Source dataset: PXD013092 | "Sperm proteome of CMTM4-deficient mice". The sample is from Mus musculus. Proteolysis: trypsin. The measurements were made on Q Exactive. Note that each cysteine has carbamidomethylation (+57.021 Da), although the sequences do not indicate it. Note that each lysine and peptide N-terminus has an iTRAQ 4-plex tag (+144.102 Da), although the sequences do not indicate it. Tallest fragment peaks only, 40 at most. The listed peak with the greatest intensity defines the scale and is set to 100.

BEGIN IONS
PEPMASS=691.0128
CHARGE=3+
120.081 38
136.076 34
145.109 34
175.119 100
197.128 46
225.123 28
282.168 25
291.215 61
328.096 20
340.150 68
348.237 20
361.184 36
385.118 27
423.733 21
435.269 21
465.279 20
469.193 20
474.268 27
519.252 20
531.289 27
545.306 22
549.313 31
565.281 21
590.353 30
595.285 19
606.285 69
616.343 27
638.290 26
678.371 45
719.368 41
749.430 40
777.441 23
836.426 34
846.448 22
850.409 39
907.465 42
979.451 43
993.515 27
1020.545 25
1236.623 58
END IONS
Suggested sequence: HPEGIVSEVEMLSSQER (0.99)
Elemental formula: C84[13C]3H143N24[15N]O31S | Backbone bonds with an ion: 11 of 16 | Protein match: A-kinase anchor protein 12 (Akap12, Q9WTQ5) | Position in protein: 476-492
Fragment assignments:
175.119  y1
606.285  y5
678.371  b5
979.451  y8
719.368  y6
850.409  y7
145.109  cleaved tag
993.515  b8
282.168  b1
777.441  b6
565.281  b4
423.733  b7-H2O^2
519.252  y4
595.285  y10-H2O^2